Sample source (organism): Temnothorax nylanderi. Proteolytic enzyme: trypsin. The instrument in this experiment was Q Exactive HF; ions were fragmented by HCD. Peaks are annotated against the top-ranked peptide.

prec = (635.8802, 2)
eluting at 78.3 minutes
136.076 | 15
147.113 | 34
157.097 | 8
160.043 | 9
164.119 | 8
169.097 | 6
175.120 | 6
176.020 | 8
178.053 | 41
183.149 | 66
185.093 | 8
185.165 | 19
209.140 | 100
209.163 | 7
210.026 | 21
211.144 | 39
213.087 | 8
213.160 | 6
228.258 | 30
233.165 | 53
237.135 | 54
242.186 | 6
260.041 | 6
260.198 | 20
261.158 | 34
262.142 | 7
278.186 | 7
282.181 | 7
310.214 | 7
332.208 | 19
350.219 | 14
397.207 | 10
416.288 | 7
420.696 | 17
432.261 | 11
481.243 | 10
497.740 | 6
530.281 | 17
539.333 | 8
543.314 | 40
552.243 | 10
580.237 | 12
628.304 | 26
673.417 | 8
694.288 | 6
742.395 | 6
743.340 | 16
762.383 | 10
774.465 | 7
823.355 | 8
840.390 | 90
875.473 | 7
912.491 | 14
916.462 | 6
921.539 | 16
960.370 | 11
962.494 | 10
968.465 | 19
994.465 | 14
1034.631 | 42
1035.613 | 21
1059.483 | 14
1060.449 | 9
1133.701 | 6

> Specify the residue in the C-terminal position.
It is lysine (K).

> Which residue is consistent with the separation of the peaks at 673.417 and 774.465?
The separation is 101.048, consistent with threonine (T) at residue mass 101.048.

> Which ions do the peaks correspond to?
mz,ion
147.113,y1
209.140,a2
237.135,b2
242.186,y2-H2O
260.198,y2
332.208,b3-H2O
350.219,b3
416.288,y4
673.417,y7
742.395,b7
774.465,y8
912.491,b9
921.539,y9
1034.631,y10
1133.701,y11

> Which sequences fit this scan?
HVIFTGSLGVLK
Estimated confidence: firm, 99%

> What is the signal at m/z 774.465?
At m/z 774.465: y8, corresponding to the last 8 residues (TGSLGVLK), charge 1+.